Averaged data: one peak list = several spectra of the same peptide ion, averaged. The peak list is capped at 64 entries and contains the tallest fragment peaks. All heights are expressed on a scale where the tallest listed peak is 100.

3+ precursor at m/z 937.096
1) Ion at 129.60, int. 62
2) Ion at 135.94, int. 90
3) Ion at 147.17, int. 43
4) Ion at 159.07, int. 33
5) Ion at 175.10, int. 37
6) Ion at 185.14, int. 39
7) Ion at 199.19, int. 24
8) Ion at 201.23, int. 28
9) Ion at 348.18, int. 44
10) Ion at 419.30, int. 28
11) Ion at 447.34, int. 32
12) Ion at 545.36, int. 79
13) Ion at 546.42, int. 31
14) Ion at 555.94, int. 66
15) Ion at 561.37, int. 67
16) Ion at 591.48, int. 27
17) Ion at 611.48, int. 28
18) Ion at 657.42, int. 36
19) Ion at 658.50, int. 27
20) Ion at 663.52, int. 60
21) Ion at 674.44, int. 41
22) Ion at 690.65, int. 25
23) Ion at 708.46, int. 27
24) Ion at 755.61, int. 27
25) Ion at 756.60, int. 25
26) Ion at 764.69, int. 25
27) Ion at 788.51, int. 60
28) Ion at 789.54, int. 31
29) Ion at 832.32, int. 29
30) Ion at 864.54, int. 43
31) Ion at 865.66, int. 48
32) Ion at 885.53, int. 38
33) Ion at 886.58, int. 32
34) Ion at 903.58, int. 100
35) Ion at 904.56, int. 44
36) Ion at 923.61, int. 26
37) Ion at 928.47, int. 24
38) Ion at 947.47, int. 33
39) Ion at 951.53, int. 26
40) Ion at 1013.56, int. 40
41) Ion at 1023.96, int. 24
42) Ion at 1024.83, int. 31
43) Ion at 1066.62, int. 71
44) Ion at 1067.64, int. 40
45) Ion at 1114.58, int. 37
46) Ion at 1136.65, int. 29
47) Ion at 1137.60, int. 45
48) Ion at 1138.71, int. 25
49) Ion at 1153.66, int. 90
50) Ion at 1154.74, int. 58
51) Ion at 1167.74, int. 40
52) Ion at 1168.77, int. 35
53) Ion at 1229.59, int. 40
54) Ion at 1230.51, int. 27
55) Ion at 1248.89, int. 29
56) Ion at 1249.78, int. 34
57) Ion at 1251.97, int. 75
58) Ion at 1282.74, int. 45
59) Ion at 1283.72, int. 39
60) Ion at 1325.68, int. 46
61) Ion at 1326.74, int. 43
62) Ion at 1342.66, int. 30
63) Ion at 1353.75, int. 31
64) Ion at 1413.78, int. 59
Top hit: SAGPPELRDWTDMAESYDNLNNSVK (0.99)
Calculated mass: 2808.2661 Da
Explained intensity: 41%
Bonds covered: 14 of 24
Order not shown by the fragments: S1-G3, P5-D9, W10-D12, N22-V24
Fragment assignments:
1) Ion at 129.60, int. 62 (?)
2) Ion at 135.94, int. 90 (?)
3) Ion at 147.17, int. 43 (y1)
4) Ion at 159.07, int. 33 (?)
5) Ion at 175.10, int. 37 (?)
6) Ion at 185.14, int. 39 (?)
7) Ion at 199.19, int. 24 (b3-NH3)
8) Ion at 201.23, int. 28 (?)
9) Ion at 348.18, int. 44 (?)
10) Ion at 419.30, int. 28 (?)
11) Ion at 447.34, int. 32 (y4)
12) Ion at 545.36, int. 79 (?)
13) Ion at 546.42, int. 31 (?)
14) Ion at 555.94, int. 66 (?)
15) Ion at 561.37, int. 67 (y5)
16) Ion at 591.48, int. 27 (?)
17) Ion at 611.48, int. 28 (?)
18) Ion at 657.42, int. 36 (?)
19) Ion at 658.50, int. 27 (?)
20) Ion at 663.52, int. 60 (b12^2)
21) Ion at 674.44, int. 41 (y6)
22) Ion at 690.65, int. 25 (?)
23) Ion at 708.46, int. 27 (?)
24) Ion at 755.61, int. 27 (b14-H2O^2)
25) Ion at 756.60, int. 25 (?)
26) Ion at 764.69, int. 25 (b14^2)
27) Ion at 788.51, int. 60 (y7)
28) Ion at 789.54, int. 31 (y7+i)
29) Ion at 832.32, int. 29 (?)
30) Ion at 864.54, int. 43 (?)
31) Ion at 865.66, int. 48 (y22^3)
32) Ion at 885.53, int. 38 (?)
33) Ion at 886.58, int. 32 (?)
34) Ion at 903.58, int. 100 (y8)
35) Ion at 904.56, int. 44 (y8+i)
36) Ion at 923.61, int. 26 (b9)
37) Ion at 928.47, int. 24 (?)
38) Ion at 947.47, int. 33 (?)
39) Ion at 951.53, int. 26 (?)
40) Ion at 1013.56, int. 40 (?)
41) Ion at 1023.96, int. 24 (?)
42) Ion at 1024.83, int. 31 (?)
43) Ion at 1066.62, int. 71 (y9)
44) Ion at 1067.64, int. 40 (y9+i)
45) Ion at 1114.58, int. 37 (?)
46) Ion at 1136.65, int. 29 (?)
47) Ion at 1137.60, int. 45 (?)
48) Ion at 1138.71, int. 25 (?)
49) Ion at 1153.66, int. 90 (y10)
50) Ion at 1154.74, int. 58 (y10+i)
51) Ion at 1167.74, int. 40 (?)
52) Ion at 1168.77, int. 35 (?)
53) Ion at 1229.59, int. 40 (?)
54) Ion at 1230.51, int. 27 (?)
55) Ion at 1248.89, int. 29 (y21^2)
56) Ion at 1249.78, int. 34 (?)
57) Ion at 1251.97, int. 75 (?)
58) Ion at 1282.74, int. 45 (y11 or b23^2)
59) Ion at 1283.72, int. 39 (?)
60) Ion at 1325.68, int. 46 (b12)
61) Ion at 1326.74, int. 43 (b12+i)
62) Ion at 1342.66, int. 30 (?)
63) Ion at 1353.75, int. 31 (y12)
64) Ion at 1413.78, int. 59 (?)

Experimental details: The sample was obtained from Zea mays. Ions fragmented via HCD. Fragments were measured at unit resolution, so match them within 0.5 m/z.